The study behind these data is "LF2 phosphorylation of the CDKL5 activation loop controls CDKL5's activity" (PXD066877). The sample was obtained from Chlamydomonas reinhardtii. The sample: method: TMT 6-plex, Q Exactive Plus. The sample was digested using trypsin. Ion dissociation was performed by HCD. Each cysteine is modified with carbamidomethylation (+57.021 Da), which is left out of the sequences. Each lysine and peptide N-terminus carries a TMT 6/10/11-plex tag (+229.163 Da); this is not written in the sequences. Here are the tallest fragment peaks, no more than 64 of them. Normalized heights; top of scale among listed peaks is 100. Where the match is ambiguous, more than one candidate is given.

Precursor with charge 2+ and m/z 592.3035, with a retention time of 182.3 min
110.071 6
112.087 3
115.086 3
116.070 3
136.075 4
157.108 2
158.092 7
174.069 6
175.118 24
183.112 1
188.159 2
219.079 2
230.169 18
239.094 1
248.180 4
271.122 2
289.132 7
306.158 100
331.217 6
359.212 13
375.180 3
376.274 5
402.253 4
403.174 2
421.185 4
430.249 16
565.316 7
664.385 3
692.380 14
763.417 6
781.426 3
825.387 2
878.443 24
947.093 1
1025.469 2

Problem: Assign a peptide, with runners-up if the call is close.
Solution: EAYVAN[Deamidated]MR (0.99)

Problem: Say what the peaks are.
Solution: [(175.12, "y(1)+"), (306.16, "y(2)+"), (421.19, "y(3)+"), (825.39, "y(7)+"), (359.21, "b(1)+"), (430.25, "b(2)+"), (692.38, "b(4)+"), (763.42, "b(5)+"), (878.44, "b(6)+"), (157.11, "y(1)-H2O+"), (158.09, "y(1)-NH3+"), (289.13, "y(2)-NH3+"), (403.17, "y(3)-H2O+"), (331.22, "a(1)+"), (402.25, "a(2)+"), (565.32, "a(3)+"), (664.39, "a(4)+"), (112.09, "immonium R-NH3"), (136.08, "immonium Y"), (230.17, "intact tag")]

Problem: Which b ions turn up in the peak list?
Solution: b1, b2, b4, b5 and b6.